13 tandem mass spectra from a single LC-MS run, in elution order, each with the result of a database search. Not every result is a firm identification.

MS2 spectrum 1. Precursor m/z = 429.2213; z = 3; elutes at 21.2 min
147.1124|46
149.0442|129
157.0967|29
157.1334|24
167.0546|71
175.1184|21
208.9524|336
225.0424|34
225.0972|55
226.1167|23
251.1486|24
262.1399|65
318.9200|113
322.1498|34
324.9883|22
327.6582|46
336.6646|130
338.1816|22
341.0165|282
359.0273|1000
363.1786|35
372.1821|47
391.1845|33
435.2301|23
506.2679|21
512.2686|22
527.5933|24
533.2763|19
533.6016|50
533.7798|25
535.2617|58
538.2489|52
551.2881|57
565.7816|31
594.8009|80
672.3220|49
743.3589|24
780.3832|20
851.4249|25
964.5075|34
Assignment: PSHLANKFEDK
Confidence in the match: 99%
Precursor mass error: -3.2 ppm
Peak annotations:
y1 147.11
y2 262.14
y3 391.18
y4 538.25
y6 780.38
y7 851.42
y8 964.51
y9^2 551.29
y10^2 594.80
b3 322.15
b4 435.23
b5 506.27
a2 157.10

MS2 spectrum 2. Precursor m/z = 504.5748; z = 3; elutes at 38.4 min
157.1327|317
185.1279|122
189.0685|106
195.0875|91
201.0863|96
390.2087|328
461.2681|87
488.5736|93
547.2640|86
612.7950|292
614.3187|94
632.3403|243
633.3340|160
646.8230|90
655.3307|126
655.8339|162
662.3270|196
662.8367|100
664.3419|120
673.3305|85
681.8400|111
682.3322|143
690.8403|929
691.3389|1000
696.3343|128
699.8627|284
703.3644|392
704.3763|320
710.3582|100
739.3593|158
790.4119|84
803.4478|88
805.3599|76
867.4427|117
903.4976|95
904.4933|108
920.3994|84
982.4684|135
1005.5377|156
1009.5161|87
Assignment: MGVNQDKYDNSLK
Confidence in the match: 99%
Precursor mass error: -4.0 ppm
Peak annotations:
y4 461.27
y6 739.36
y7 867.44
y8 982.47
y10^2 612.80
y11^2 662.33
y12^2 690.84
b2 189.07
y9-NH3^2 547.26
y12-H2O^2 681.84
y12-NH3^2 682.33
y12^2 M+1 691.34

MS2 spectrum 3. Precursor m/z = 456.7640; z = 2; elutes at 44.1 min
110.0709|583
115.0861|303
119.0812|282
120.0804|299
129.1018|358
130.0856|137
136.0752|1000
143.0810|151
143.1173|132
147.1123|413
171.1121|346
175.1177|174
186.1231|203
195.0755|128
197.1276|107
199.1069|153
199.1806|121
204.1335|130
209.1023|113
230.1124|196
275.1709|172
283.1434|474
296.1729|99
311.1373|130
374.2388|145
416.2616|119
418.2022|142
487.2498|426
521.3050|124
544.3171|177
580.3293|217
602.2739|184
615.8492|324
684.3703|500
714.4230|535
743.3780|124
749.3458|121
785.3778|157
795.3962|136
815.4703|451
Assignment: PTGLQGALR
Confidence in the match: 90%
Other contenders: PTGPGSIRK, probability 10%
Another sequence also explains some of the peaks.
Precursor mass error: -5.9 ppm
Source protein: Dihydroorotate dehydrogenase (quinone), mitochondrial (Dhodh, G3HAH3)
Organism: Cricetulus griseus
Peak annotations, assuming the first:
y1 175.12
y4 416.26
y5 544.32
y7 714.42
y8 815.47
b2 199.11
a2 171.11

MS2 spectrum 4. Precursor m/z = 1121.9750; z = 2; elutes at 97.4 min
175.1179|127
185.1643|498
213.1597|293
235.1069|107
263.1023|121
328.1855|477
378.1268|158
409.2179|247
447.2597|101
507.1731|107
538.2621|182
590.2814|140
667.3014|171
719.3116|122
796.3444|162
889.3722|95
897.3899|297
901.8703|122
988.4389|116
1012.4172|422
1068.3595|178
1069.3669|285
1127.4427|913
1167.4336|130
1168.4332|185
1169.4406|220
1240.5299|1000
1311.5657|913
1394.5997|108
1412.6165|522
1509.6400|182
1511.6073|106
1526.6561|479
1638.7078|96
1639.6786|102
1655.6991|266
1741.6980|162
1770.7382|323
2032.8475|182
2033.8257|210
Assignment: GILGYTEDQVVSC[Carbamidomethyl]DFNSDSH
Confidence in the match: 60%
Other contenders: SRRDSC[Carbamidomethyl]GGGAFETQENWER selected as M+1, probability 5%
Another sequence also explains some of the peaks.
Peak annotations, assuming the first:
y9 1068.36
y10 1167.43
y10 M+1 1168.43
y10 M+2 1169.44

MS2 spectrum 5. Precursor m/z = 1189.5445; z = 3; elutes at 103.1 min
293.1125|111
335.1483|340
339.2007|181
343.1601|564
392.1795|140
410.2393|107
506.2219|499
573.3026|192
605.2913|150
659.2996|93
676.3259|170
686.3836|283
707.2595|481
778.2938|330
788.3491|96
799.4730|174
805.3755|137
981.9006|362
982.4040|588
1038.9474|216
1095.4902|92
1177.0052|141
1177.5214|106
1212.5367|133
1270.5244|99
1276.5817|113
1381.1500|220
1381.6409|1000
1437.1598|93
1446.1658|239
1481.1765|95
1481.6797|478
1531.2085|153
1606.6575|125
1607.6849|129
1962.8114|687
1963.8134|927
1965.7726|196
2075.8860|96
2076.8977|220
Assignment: NVEYVAEPIQAYIIPSGDAHQ[Deamidated]SEYIAPC[Carbamidomethyl]DC[Carbamidomethyl]R
Confidence in the match: 90%
Precursor mass error: -0.4 ppm
Source protein: Xaa-Pro aminopeptidase 1 (Xpnpep1, A0A8C2MYB7)
Organism: Cricetulus griseus
Peak annotations:
y2 335.15
y5 707.26
y6 778.29
y10 1270.52
y13 1607.68
y17 1963.81
y17^2 982.40
y18 2076.90
y18^2 1038.95
y19^2 1095.49
y20^2 1177.01
y21^2 1212.54
y22^2 1276.58
y24^2 1381.64
y25^2 1446.17
y26^2 1481.68
y27^2 1531.21
b3 343.16
b4 506.22
b5 605.29
b6 676.33
b7 805.38
y25-H2O^2 1437.16
b6-NH3 659.30
b7-NH3 788.35
internal EY 293.11
internal PIQA 410.24
internal PIQAY 573.30

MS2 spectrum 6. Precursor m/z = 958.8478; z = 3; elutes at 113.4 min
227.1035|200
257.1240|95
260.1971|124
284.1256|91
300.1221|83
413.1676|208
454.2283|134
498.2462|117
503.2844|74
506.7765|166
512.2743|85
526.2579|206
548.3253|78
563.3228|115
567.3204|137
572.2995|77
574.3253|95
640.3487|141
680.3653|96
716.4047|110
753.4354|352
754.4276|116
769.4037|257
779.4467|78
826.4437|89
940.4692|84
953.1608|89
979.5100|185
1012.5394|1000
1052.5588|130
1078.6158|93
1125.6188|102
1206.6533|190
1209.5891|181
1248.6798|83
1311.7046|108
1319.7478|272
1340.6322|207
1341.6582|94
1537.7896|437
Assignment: TGQ[Deamidated]VGVILPEVQLPEGELPAQAAAGADLK selected as M+2
Confidence in the match: 50%
Other contenders: TGQVGVILPEVQLPEGELPAQAAAGADLK selected as M+3, probability 35%
The 1 Da shift has two readings: isotope or deamidation.
Source protein: Protein AHNAK2 isoform X2 (Ahnak2, A0A9J7FZR3)
Organism: Cricetulus griseus
Peak annotations, assuming the first:
y2 260.20
y5 503.28
y6 574.33
y8 716.40
y11 1012.54
y11^2 506.78
y12 1125.62
y12^2 563.32
y14 1311.70
y16 1537.79
y16^2 769.40
y21^2 1052.56
y9-H2O 826.44
y24-NH3^2 1206.65
b6-NH3 526.26
internal PE 227.10
internal PEG 284.13
internal PEGE 413.17
internal PEVQL 567.32

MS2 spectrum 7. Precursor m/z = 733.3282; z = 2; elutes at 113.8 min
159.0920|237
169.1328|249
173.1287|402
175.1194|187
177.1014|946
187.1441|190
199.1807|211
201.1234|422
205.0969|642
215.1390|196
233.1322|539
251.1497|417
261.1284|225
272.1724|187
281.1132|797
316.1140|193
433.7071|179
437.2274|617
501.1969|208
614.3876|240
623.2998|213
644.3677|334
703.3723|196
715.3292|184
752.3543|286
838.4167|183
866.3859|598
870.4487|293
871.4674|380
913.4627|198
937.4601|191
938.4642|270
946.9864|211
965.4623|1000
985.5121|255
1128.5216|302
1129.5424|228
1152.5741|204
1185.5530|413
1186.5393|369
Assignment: IHWWENVYGFD
Confidence in the match: 99%
Precursor mass error: -3.0 ppm
Peak annotations:
y2 281.11
y4 501.20
b2 251.15
b3 437.23
b4 623.30
b5 752.35
b6 866.39
b6^2 433.71
b7 965.46
b8 1128.52
b9 1185.55
a7 937.46
W immonium 159.09

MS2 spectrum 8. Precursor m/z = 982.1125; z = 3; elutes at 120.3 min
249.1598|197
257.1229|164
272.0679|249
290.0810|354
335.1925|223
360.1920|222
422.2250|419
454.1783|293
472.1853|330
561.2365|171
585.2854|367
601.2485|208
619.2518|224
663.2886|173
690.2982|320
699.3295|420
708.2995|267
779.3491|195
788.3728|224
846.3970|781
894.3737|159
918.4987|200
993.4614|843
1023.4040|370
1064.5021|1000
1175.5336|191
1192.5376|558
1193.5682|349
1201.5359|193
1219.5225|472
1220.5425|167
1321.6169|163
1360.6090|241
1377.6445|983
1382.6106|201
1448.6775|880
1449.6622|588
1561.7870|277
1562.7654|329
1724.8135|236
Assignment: EC[Carbamidomethyl]VTFAADEPVYIAGQQAFFNYSTSK selected as M+1
Confidence in the match: 85%
Peak annotations:
y3 335.19
y4 422.23
y5 585.29
y6 699.33
y7 846.40
y8 993.46
y9 1064.50
y12 1377.64
y13 1448.68
y14 1561.79
y15 1724.81
b2 290.08
b6 708.30
b7 779.35
b8 894.37
b9 1023.40
b11 1219.52
b12 1382.61
y10-NH3 1175.53
y12-NH3 1360.61
b2-H2O 272.07
b4-H2O 472.19
b5-H2O 619.25
b6-H2O 690.30
b11-H2O 1201.54
internal QQ 257.12
internal PVY 360.19

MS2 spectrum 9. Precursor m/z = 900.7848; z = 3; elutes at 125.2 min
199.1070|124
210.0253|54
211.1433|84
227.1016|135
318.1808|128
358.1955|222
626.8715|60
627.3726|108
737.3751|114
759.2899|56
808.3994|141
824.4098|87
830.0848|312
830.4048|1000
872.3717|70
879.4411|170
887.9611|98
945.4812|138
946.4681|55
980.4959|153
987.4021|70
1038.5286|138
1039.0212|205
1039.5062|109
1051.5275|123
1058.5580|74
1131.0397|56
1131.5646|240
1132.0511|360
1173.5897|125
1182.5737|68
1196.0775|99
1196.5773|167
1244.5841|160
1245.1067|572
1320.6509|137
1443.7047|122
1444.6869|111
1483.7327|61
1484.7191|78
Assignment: no reliable match

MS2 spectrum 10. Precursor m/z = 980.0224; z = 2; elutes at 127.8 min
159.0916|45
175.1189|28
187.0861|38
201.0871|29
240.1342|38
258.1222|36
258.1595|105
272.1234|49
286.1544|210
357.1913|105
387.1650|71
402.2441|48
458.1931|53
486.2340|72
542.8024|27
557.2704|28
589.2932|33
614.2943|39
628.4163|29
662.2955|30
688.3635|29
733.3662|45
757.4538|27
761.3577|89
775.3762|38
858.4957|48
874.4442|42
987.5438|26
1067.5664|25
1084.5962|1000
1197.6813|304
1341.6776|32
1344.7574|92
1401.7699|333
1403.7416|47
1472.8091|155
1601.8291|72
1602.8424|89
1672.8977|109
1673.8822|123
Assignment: REEAAGALTPVC[Carbamidomethyl]VLTKSR selected as M+1
Confidence in the match: 40%
Peak annotations:
y1 175.12
y12 1344.76
y13 1401.77
y14 1472.81
y16 1672.90
b2 286.15
b4 486.23
b5 557.27
b6 614.29
a2 258.16
internal EAA 272.12

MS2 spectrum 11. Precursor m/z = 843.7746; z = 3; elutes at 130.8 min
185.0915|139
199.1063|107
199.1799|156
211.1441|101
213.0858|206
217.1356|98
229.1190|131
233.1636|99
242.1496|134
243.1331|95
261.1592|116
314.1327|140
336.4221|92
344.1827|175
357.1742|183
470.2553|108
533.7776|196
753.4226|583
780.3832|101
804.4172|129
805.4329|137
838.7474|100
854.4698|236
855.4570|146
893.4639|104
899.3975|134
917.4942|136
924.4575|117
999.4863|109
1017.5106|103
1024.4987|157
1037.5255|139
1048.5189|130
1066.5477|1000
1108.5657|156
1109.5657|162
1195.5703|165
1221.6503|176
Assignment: FLEVQYLTGGLIEPDTPGRVPLD
Confidence in the match: 90%
Precursor mass error: -5.6 ppm
Peak annotations:
y3 344.18
y7 753.42
y8 854.47
y10 1066.55
y10^2 533.78
b2 261.16
b6 780.38
b7 893.46
b10 1108.57
b11 1221.65
y2-H2O 229.12
a2 233.16
internal PD-CO 185.09
internal TP 199.11
internal PL 211.14
internal PD 213.09
internal LE 243.13
internal PDT 314.13
internal EVQ 357.17
b10 M+1 1109.57

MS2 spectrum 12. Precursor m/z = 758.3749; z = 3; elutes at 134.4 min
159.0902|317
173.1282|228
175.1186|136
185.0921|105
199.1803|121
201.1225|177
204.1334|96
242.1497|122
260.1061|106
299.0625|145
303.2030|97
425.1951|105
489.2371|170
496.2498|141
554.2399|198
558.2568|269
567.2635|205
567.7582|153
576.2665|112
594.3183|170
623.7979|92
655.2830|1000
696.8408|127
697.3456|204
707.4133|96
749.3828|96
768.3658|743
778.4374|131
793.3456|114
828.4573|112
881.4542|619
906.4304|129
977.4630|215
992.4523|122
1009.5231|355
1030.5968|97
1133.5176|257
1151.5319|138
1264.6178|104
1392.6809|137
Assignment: DPSQVEHLASSLQLITECFR
Confidence in the match: 99%
Precursor mass error: -5.7 ppm
Source protein: Ataxin-10 (Atxn10, A0A9J7F631)
Organism: Cricetulus griseus
Peak annotations:
y1 175.12
y3 425.20
y4 554.24
y5 655.28
y6 768.37
y7 881.45
y8 1009.52
b7 793.35
b8 906.43
b9 977.46
b9^2 489.24
b11 1151.53
b11^2 576.27
b12 1264.62
b13 1392.68
b13^2 696.84
y8-H2O^2 496.25
b11-H2O 1133.52
b11-H2O^2 567.26
b11-NH3^2 567.76
b12-H2O^2 623.80
a2 185.09
internal SL-CO 173.13
internal SL 201.12
internal LQ 242.15
b13^2 M+1 697.35

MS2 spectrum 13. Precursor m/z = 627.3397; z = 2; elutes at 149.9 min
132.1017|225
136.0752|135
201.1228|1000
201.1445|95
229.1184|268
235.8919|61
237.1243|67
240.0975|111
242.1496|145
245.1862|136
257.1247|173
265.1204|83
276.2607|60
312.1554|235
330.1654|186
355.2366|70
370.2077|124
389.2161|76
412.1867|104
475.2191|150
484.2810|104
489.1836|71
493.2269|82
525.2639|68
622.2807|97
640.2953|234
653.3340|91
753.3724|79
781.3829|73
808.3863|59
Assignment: DITYFIQQLL
Confidence in the match: 99%
Precursor mass error: -4.4 ppm
Peak annotations:
y1 132.10
y2 245.19
b2 229.12
b3 330.17
b4 493.23
b5 640.30
b6 753.37
y4-NH3 484.28
b3-H2O 312.16
b4-H2O 475.22
b5-H2O 622.28
a2 201.12
internal TY-CO 237.12
internal IQ 242.15
internal QQ 257.12
internal TY 265.12
internal IQQ 370.21
internal FIQ 389.22
internal TYF 412.19
Y immonium 136.08

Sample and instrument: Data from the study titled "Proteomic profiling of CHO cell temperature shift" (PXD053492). Species: Cricetulus griseus. Experimental condition: strain: CHO-K1 (monoclonal antibody producing); material: cells; medium: SFM-II; treatment: temperature shift to 31 °C. The digesting enzyme was trypsin. Spectra were acquired by HCD fragmentation; the instrument was Orbitrap Eclipse.